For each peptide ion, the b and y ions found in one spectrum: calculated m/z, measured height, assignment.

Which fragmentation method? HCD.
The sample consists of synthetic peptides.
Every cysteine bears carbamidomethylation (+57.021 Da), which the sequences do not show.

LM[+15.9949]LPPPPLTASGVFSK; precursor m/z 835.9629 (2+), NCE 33
picco 147.11 int. 106 "y1"
picco 234.14 int. 117 "y2"
picco 261.13 int. 952 "b2"
picco 374.21 int. 212 "b3"
picco 381.21 int. 113 "y3"
picco 471.26 int. 39 "b4"
picco 503.78 int. 71 "y10^2"
picco 537.30 int. 44 "y5"
picco 552.31 int. 723 "y11^2"
picco 600.83 int. 565 "y12^2"
picco 624.34 int. 59 "y6"
picco 649.36 int. 756 "y13^2"
picco 796.42 int. 63 "y8"
picco 1006.56 int. 269 "y10"
picco 1103.61 int. 734 "y11"
picco 1200.66 int. 772 "y12"
picco 1297.72 int. 999 "y13"
picco 1410.80 int. 89 "y14"

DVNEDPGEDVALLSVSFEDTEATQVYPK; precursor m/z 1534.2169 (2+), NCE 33
picco 147.11 int. 218 "y1"
picco 215.10 int. 374 "b2"
picco 244.17 int. 999 "y2"
picco 329.15 int. 271 "b3"
picco 407.23 int. 789 "y3"
picco 735.40 int. 270 "y6"
picco 856.33 int. 207 "b8"
picco 1141.46 int. 465 "b11"
picco 1151.56 int. 216 "y10"
picco 1254.55 int. 286 "b12"
picco 1514.70 int. 586 "y13"
picco 1700.80 int. 327 "y15"
picco 1813.89 int. 274 "y16"

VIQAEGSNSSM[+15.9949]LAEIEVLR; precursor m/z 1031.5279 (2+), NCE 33
picco 175.12 int. 149 "y1"
picco 213.16 int. 40 "b2"
picco 288.20 int. 44 "y2"
picco 341.22 int. 87 "b3"
picco 387.27 int. 33 "y3"
picco 412.26 int. 20 "b4"
picco 516.31 int. 35 "y4"
picco 629.40 int. 37 "y5"
picco 758.44 int. 30 "y6"
picco 829.48 int. 42 "y7"
picco 886.43 int. 38 "b9"
picco 942.56 int. 33 "y8"
picco 973.46 int. 999 "b10"
picco 1176.63 int. 38 "y10"
picco 1521.76 int. 30 "y14"
picco 1650.80 int. 41 "y15"

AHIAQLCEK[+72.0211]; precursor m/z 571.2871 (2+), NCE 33
picco 110.07 int. 449 "immonium H"
picco 209.10 int. 999 "b2"
picco 322.19 int. 271 "b3"
picco 348.18 int. 64 "y2"
picco 393.22 int. 32 "b4"
picco 521.28 int. 67 "b5"
picco 535.77 int. 114 "y8^2"
picco 634.37 int. 55 "b6"

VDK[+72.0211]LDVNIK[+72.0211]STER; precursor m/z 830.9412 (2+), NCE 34
picco 175.12 int. 441 "y1"
picco 215.10 int. 63 "b2"
picco 304.16 int. 42 "y2"
picco 405.21 int. 76 "y3"
picco 415.22 int. 737 "b3"
picco 492.24 int. 330 "y4"
picco 528.30 int. 48 "b4"
picco 643.33 int. 54 "b5"
picco 692.36 int. 384 "y5"
picco 805.44 int. 199 "y6"
picco 919.48 int. 690 "y7"
picco 1018.55 int. 398 "y8"
picco 1133.58 int. 999 "y9"
picco 1246.66 int. 637 "y10"
picco 1446.78 int. 55 "y11"

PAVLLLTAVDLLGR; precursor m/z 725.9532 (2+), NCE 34
picco 169.10 int. 999 "b2"
picco 175.12 int. 635 "y1"
picco 268.17 int. 488 "b3"
picco 381.25 int. 342 "b4"
picco 458.31 int. 226 "y4"
picco 494.33 int. 271 "b5"
picco 672.40 int. 146 "y6"
picco 743.44 int. 176 "y7"
picco 844.49 int. 627 "y8"
picco 957.57 int. 764 "y9"
picco 1070.66 int. 430 "y10"
picco 1183.74 int. 433 "y11"
picco 1282.81 int. 207 "y12"

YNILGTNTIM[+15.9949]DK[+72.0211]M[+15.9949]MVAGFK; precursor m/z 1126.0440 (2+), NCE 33
picco 147.11 int. 67 "y1"
picco 278.11 int. 999 "b2"
picco 294.18 int. 55 "y2"
picco 351.20 int. 141 "y3"
picco 391.20 int. 286 "b3"
picco 422.24 int. 258 "y4"
picco 504.28 int. 22 "b4"
picco 521.31 int. 67 "y5"
picco 561.30 int. 10 "b5"
picco 652.35 int. 72 "y6"
picco 799.38 int. 38 "y7"
picco 800.37 int. 12 "b13^2"
picco 999.50 int. 63 "y8"
picco 1114.53 int. 42 "y9"
picco 1261.56 int. 67 "y10"
picco 1374.65 int. 24 "y11"
picco 1475.69 int. 13 "y12"
picco 1589.74 int. 18 "y13"
picco 1730.78 int. 14 "b14"
picco 1747.81 int. 24 "y15"

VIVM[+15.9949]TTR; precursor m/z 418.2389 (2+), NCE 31
picco 175.12 int. 79 "y1"
picco 213.16 int. 410 "b2"
picco 262.63 int. 24 "y4^2"
picco 276.17 int. 26 "y2"
picco 312.16 int. 255 "y5^2"
picco 312.23 int. 21 "b3"
picco 368.70 int. 45 "y6^2"
picco 377.21 int. 154 "y3"
picco 459.26 int. 5 "b4"
picco 524.25 int. 343 "y4"
picco 560.31 int. 152 "b5"
picco 623.32 int. 999 "y5"
picco 736.40 int. 154 "y6"

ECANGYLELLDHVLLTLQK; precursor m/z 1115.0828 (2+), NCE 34
picco 147.11 int. 297 "y1"
picco 275.17 int. 572 "y2"
picco 290.08 int. 901 "b2"
picco 361.12 int. 257 "b3"
picco 388.26 int. 632 "y3"
picco 489.30 int. 999 "y4"
picco 532.18 int. 151 "b5"
picco 602.39 int. 562 "y5"
picco 695.25 int. 159 "b6"
picco 715.47 int. 763 "y6"
picco 814.54 int. 299 "y7"
picco 937.37 int. 146 "b8"
picco 951.60 int. 577 "y8"
picco 1066.63 int. 500 "y9"
picco 1179.71 int. 583 "y10"
picco 1292.79 int. 411 "y11"
picco 1415.63 int. 230 "b12"
picco 1421.84 int. 569 "y12"
picco 1514.69 int. 208 "b13"
picco 1534.92 int. 370 "y13"
picco 1697.98 int. 130 "y14"
picco 1740.86 int. 135 "b15"
picco 1755.01 int. 113 "y15"
picco 1869.05 int. 132 "y16"

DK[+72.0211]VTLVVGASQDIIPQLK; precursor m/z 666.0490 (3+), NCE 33
picco 147.11 int. 90 "y1"
picco 260.20 int. 95 "y2"
picco 316.15 int. 232 "b2"
picco 364.71 int. 25 "b6^2"
picco 388.26 int. 34 "y3"
picco 414.25 int. 90 "b7^2"
picco 415.22 int. 119 "b3"
picco 442.76 int. 53 "b8^2"
picco 485.31 int. 999 "y4"
picco 516.27 int. 70 "b4"
picco 598.39 int. 178 "y5"
picco 629.35 int. 104 "b5"
picco 711.48 int. 105 "y6"
picco 728.42 int. 317 "b6"
picco 826.50 int. 214 "y7"
picco 827.49 int. 92 "b7"
picco 884.51 int. 59 "b8"
picco 954.56 int. 50 "y8"
picco 955.55 int. 48 "b9"
picco 1041.59 int. 77 "y9"
picco 1042.58 int. 65 "b10"
picco 1169.65 int. 69 "y11"
picco 1170.64 int. 31 "b11"
picco 1268.72 int. 30 "y12"

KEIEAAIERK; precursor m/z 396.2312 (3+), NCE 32
picco 147.11 int. 440 "y1"
picco 152.11 int. 49 "y2^2"
picco 250.64 int. 14 "b4^2"
picco 258.14 int. 236 "b2"
picco 303.21 int. 893 "y2"
picco 308.69 int. 291 "y5^2"
picco 344.21 int. 277 "y6^2"
picco 371.23 int. 231 "b3"
picco 465.27 int. 379 "y8^2"
picco 500.27 int. 436 "b4"
picco 520.79 int. 677 "b9^2"
picco 529.80 int. 836 "y9^2"
picco 571.31 int. 433 "b5"
picco 616.38 int. 999 "y5"
picco 687.41 int. 521 "y6"
picco 884.47 int. 7 "b8"
picco 929.54 int. 27 "y8"

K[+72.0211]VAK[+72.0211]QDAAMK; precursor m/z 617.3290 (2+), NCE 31
picco 147.11 int. 207 "y1"
picco 278.15 int. 108 "y2"
picco 300.19 int. 318 "b2"
picco 332.16 int. 5 "y6^2"
picco 349.19 int. 93 "y3"
picco 371.23 int. 182 "b3"
picco 407.72 int. 16 "b6^2"
picco 420.23 int. 298 "y4"
picco 443.24 int. 112 "b7^2"
picco 467.74 int. 17 "y8^2"
picco 535.25 int. 105 "y5"
picco 571.34 int. 70 "b4"
picco 663.31 int. 139 "y6"
picco 814.43 int. 62 "b6"
picco 863.43 int. 137 "y7"
picco 934.47 int. 999 "y8"
picco 956.50 int. 21 "b8"
picco 1033.53 int. 142 "y9"